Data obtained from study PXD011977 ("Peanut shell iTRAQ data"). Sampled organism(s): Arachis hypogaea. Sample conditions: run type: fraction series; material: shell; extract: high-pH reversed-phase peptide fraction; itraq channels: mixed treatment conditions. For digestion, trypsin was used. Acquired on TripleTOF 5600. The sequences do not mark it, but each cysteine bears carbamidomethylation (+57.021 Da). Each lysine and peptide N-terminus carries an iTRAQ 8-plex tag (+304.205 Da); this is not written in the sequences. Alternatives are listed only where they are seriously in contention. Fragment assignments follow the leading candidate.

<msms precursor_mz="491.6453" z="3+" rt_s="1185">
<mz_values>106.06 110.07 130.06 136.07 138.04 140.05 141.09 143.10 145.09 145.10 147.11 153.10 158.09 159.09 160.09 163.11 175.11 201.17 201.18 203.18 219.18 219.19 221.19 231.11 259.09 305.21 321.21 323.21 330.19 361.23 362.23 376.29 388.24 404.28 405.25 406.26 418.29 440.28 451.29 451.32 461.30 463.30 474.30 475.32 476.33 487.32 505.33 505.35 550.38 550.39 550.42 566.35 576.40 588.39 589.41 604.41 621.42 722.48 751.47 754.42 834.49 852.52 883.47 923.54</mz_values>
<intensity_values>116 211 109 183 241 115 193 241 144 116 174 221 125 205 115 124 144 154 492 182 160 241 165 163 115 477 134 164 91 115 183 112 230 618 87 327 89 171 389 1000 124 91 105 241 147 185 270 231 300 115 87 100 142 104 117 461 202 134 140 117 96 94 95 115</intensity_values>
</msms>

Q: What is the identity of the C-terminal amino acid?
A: That is lysine (K).

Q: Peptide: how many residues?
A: It contains 8 residues.

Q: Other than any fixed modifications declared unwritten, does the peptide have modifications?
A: No, nothing to report.

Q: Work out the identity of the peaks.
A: 451.32 [y1 +K], 550.38 [y2 +V], 621.42 [y3 +A], 722.48 [y4 +T], 406.26 [b1 +T], 505.33 [b2 +V], 604.41 [b3 +V], 751.47 [b4 +F], 852.52 [b5 +T], 923.54 [b6 +A], 487.32 [b2-H2O], 834.49 [b5-H2O], 576.40 [a3], 305.21 [cleaved tag]

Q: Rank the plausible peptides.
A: TVVFTAVK (confidence 99%)

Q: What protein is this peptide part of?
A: RNA helicase (Ahy_A03g013368, A0A445DVI1), residues 450 to 457; it is shared, with other genes numbering 1.

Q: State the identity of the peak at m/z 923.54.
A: At m/z 923.54: b6, corresponding to the first 6 residues (TVVFTA), charge 1+.

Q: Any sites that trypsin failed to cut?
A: The peptide contains none.

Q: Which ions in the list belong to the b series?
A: b1, b2, b3, b4, b5 and b6.